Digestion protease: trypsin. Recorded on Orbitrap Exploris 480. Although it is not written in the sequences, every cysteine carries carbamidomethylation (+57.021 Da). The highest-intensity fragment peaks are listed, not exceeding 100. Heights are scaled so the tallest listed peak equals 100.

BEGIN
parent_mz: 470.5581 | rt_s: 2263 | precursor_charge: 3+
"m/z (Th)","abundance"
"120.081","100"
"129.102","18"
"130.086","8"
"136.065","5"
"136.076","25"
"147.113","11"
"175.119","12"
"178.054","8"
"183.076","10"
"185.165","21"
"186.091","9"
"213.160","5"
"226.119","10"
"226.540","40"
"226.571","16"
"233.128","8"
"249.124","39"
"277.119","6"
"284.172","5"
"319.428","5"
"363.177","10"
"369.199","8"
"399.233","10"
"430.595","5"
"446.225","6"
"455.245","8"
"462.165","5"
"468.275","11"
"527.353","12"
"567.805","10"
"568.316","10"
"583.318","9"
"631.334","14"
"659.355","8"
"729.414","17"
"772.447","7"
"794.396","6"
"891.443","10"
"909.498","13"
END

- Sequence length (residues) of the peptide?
  Peptide length = 12 residues.

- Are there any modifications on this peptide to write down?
  None to report.

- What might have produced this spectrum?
  AQGFDPYYVGHR, 0.99

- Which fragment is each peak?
  120.081 (imm F), 136.076 (imm Y), 175.119 (y1), 183.076 (b2-NH3), 369.199 (y3), 446.225 (y7 2+), 468.275 (y4), 631.334 (y5), 794.396 (y6), 891.443 (y7)

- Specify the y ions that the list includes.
  y1, y3, y4, y5, y6 and y7.